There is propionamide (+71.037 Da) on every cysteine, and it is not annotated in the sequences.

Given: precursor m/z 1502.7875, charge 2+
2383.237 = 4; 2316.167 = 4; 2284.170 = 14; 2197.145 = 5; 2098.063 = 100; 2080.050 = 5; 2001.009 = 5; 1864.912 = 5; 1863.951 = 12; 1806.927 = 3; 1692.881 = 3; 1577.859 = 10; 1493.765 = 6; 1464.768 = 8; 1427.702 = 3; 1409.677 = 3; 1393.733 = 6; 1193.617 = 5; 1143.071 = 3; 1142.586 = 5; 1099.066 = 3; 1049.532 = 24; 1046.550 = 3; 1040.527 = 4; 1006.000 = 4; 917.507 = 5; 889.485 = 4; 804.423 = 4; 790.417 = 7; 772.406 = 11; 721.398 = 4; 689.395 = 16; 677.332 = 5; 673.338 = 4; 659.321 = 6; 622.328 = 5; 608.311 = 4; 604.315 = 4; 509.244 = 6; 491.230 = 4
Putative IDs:
- IMYTLVSVPHGNDIASLFELDATTLQR - 0.99
Modified residues: none; Chemical formula: C134H214N34O42S; Precursor error: +7.6 ppm; Bond coverage: 17 of 26; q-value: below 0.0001; Protein match: Inositol 1,4,5-trisphosphate-gated calcium channel ITPR2 (ITPR2, Q14571); Species: Homo sapiens
Peak assignments:
491.230  b4-H2O+
509.244  b4+
604.315  b5-H2O+
622.328  b5+
689.395  y6+
721.398  b6+
790.417  b7-H2O+
804.423  y7+
889.485  b8-H2O+
917.507  y8+
1040.527  y19-H2O++
1046.550  y9+
1049.532  y19++
1099.066  y20++
1142.586  y21++
1193.617  y10+
1393.733  y12+
1427.702  b13+
1464.768  y13+
1493.765  p-H2O++
1577.859  y14+
1692.881  y15+
1806.927  y16+
1863.951  y17+
2001.009  y18+
2080.050  y19-H2O+
2098.063  y19+
2197.145  y20+
2284.170  y21+
2316.167  b21+
2383.237  y22+

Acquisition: This sample is of Homo sapiens origin. Proteolysis: trypsin. Run on Q Exactive HF, fragmented with HCD.